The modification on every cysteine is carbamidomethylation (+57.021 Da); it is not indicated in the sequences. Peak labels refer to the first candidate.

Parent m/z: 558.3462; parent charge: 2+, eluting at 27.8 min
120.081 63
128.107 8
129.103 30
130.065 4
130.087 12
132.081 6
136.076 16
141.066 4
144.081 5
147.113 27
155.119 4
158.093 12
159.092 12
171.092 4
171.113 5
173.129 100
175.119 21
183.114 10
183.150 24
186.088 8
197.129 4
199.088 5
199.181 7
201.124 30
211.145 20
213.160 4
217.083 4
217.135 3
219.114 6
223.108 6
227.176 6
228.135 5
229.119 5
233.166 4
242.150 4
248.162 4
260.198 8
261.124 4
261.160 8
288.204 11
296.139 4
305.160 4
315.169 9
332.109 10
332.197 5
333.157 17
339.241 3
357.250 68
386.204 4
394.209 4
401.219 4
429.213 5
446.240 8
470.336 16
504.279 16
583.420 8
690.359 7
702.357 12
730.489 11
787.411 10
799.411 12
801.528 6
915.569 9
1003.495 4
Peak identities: 147.113: y1, 260.198: y2, 357.250: y3, 470.336: y4, 583.420: y5, 730.489: y6, 801.528: y7, 915.569: y8, 201.124: b2, 315.169: b3, 386.204: b4, 129.103: y1-H2O, 130.087: y1-NH3, 339.241: y3-H2O, 183.114: b2-H2O, 173.129: a2, 158.093: int(NA-CO), 183.150: int(LP-CO), 186.088: int(NA), 199.181: int(LL-CO), 211.145: int(LP), 219.114: int(AF), 227.176: int(LL), 228.135: int(LN), 233.166: int(FL-CO), 261.160: int(FL), 332.197: int(AFL), 333.157: int(NAF), 446.240: int(LNAF), 120.081: immonium F
First choice: SLNAFLLPIK
Reliability: 99%
Modified residues: none
Elemental formula: C54H90N12O13
Precursor error: +2.5 ppm
Bonds covered: 8 of 9
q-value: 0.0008
Protein's organism: Homo sapiens
Observed mass: 1114.678 Da
Residues whose order the peaks leave open: S1-L2

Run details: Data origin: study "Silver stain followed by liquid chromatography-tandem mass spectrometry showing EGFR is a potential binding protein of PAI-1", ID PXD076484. The sample material stems from Homo sapiens. Cleavage enzyme: trypsin. Fragmentation: HCD; instrument: Q Exactive Plus.